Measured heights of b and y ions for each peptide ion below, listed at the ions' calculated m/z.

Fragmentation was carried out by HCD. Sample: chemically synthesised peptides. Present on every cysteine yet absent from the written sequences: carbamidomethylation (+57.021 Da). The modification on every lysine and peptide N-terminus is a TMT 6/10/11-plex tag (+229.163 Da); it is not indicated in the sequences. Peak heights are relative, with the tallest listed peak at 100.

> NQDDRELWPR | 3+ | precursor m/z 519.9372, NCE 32
175.119 [4.5] (y1); 272.172 [6.8] (y2); 428.743 [22.7] (y6++); 429.717 [2.3] (b5++); 458.251 [4.5] (y3);
472.272 [2.3] (b2); 486.257 [100.0] (y7++); 494.238 [2.3] (b6++); 550.780 [4.5] (b7++); 571.335 [4.5] (y4);
587.299 [54.5] (b3); 643.820 [11.4] (b8++); 692.346 [2.3] (b9++); 702.326 [13.6] (b4)

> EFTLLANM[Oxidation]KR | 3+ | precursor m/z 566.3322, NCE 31
175.119 [42.8] (y1); 266.692 [25.4] (y2++); 340.210 [3.2] (y3++); 359.213 [33.3] (b1); 432.750 [3.2] (y5++);
489.292 [4.8] (y6++); 506.281 [14.3] (b2); 596.358 [7.9] (y8++); 607.329 [36.5] (b3); 669.892 [25.4] (y9++);
720.413 [100.0] (b4); 761.939 [28.6] (b9++); 833.497 [42.8] (b5); 864.492 [4.8] (y5); 904.534 [28.6] (b6);
1018.577 [9.5] (b7)

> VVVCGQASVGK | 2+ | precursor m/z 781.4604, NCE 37
329.239 [100.0] (b1); 376.276 [35.0] (y1); 428.307 [97.0] (b2); 433.297 [64.0] (y2); 527.375 [51.0] (b3);
532.366 [23.0] (y3); 619.398 [38.0] (y4); 687.406 [22.0] (b4); 690.435 [32.0] (y5); 744.428 [11.0] (b5);
818.493 [8.0] (y6); 872.486 [26.0] (b6); 875.515 [32.0] (y7); 943.523 [18.0] (b7); 1030.555 [20.0] (b8);
1035.545 [49.0] (y8); 1129.624 [9.0] (b9); 1134.614 [33.0] (y9); 1186.645 [6.0] (b10); 1233.682 [32.0] (y10)

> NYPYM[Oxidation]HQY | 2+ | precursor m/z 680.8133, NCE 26
182.081 [5.0] (y1); 310.140 [17.0] (y2); 344.213 [6.0] (b1); 447.199 [33.0] (y3); 507.276 [27.0] (b2);
526.247 [31.0] (b6++); 590.276 [100.0] (b7++); 594.234 [5.0] (y4); 767.393 [37.0] (b4); 854.350 [9.0] (y6);
914.428 [67.0] (b5); 1051.487 [38.0] (b6)

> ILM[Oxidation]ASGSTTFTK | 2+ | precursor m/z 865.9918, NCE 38
343.254 [100.0] (b1); 376.276 [43.0] (y1); 456.338 [50.0] (b2); 477.323 [29.0] (y2); 603.374 [8.0] (b3);
624.392 [18.0] (y3); 674.411 [3.0] (b4); 725.440 [12.0] (y4); 761.443 [2.0] (b5); 818.464 [1.0] (b6);
826.487 [8.0] (y5); 905.496 [1.0] (b7); 913.519 [4.0] (y6); 970.541 [10.0] (y7); 1057.573 [11.0] (y8);
1128.610 [10.0] (y9); 1254.660 [2.0] (b10)

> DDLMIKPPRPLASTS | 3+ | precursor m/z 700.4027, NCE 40
104.052 [4.0] (immonium M); 106.050 [3.0] (y1); 207.098 [11.0] (y2); 294.130 [1.0] (y3); 345.197 [34.0] (b1);
460.224 [87.0] (b2); 463.259 [2.0] (y9++); 573.308 [35.0] (b3); 575.304 [7.0] (y6); 587.849 [100.0] (b6++);
636.375 [5.0] (b7++); 641.888 [10.0] (y10++); 684.902 [4.0] (b8++); 698.430 [6.0] (y11++); 704.349 [49.0] (b4);
731.405 [4.0] (y7); 762.952 [2.0] (b9++); 763.950 [4.0] (y12++); 811.479 [4.0] (b10++); 817.433 [20.0] (b5);
820.492 [16.0] (y13++); 828.457 [9.0] (y8); 878.005 [7.0] (y14++); 903.539 [2.0] (b12++); 925.510 [61.0] (y9);
1174.691 [3.0] (b6); 1282.768 [5.0] (y10); 1395.852 [2.0] (y11)

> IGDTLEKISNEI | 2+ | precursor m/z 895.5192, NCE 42
343.254 [35.0] (b1); 400.276 [11.0] (b2); 515.303 [100.0] (b3); 608.371 [32.0] (b7++); 616.350 [27.0] (b4);
664.913 [9.0] (b8++); 708.429 [5.0] (b9++); 729.434 [18.0] (b5); 765.451 [8.0] (b10++); 829.972 [6.0] (b11++);
858.477 [34.0] (b6); 932.561 [9.0] (y6); 1061.604 [14.0] (y7); 1174.688 [5.0] (y8); 1215.735 [2.0] (b7);
1275.736 [5.0] (y9); 1447.784 [4.0] (y11)

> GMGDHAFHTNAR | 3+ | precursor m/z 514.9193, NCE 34
175.119 [13.0] (y1); 246.156 [4.0] (y2); 287.192 [1.0] (b1); 299.656 [21.0] (y5++); 360.199 [8.0] (y3);
364.173 [97.0] (b5++); 373.191 [7.0] (y6++); 399.692 [39.0] (b6++); 408.709 [8.0] (y7++); 418.232 [2.0] (b2);
461.247 [38.0] (y4); 473.226 [6.0] (b7++); 475.254 [4.0] (b3); 477.239 [20.0] (y8++); 541.756 [4.0] (b8++);
590.281 [100.0] (b4); 592.279 [3.0] (b9++); 598.306 [54.0] (y5); 684.819 [4.0] (b11++); 727.339 [15.0] (b5);
745.374 [52.0] (y6); 798.377 [11.0] (b6); 816.411 [25.0] (y7); 945.445 [7.0] (b7)

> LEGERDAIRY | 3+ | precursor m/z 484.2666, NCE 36
182.081 [14.0] (y1); 338.182 [15.0] (y2); 343.254 [40.0] (b1); 397.219 [20.0] (y6++); 407.735 [16.0] (b5++);
451.266 [22.0] (y3); 461.741 [2.0] (y7++); 465.248 [100.0] (b6++); 472.297 [71.0] (b2); 490.251 [49.0] (y8++);
500.767 [82.0] (b7++); 522.303 [64.0] (y4); 529.318 [61.0] (b3); 554.773 [14.0] (y9++); 557.309 [62.0] (b8++);
637.330 [53.0] (y5); 658.361 [43.0] (b4); 929.489 [6.0] (b6); 1000.526 [2.0] (b7)

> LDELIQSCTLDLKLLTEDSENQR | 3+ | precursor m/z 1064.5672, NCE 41
175.119 [35.0] (y1); 303.178 [9.0] (y2); 343.254 [30.0] (b1); 417.220 [25.0] (y3); 458.281 [87.0] (b2);
546.263 [4.0] (y4); 587.324 [93.0] (b3); 633.295 [100.0] (y5); 700.408 [87.0] (b4); 748.322 [19.0] (y6);
781.423 [4.0] (y11++); 813.492 [42.0] (b5); 837.965 [23.0] (y12++); 877.365 [7.0] (y7); 895.478 [3.0] (y13++);
941.551 [23.0] (b6); 978.412 [14.0] (y8); 994.561 [11.0] (b13++); 1028.583 [8.0] (b7); 1051.103 [4.0] (b14++);
1091.496 [16.0] (y9); 1188.613 [3.0] (b8); 1204.580 [12.0] (y10); 1517.772 [10.0] (b11)

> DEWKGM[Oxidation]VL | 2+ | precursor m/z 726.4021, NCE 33
231.170 [5.6] (y2); 345.197 [85.4] (b1); 474.240 [60.7] (b2); 509.292 [69.7] (b4++); 537.803 [34.8] (b5++);
611.321 [100.0] (b6++); 660.319 [25.9] (b3); 660.855 [78.7] (b7++); 792.485 [7.9] (y5); 978.564 [12.4] (y6);
1017.577 [3.4] (b4); 1074.598 [4.5] (b5); 1107.607 [12.4] (y7)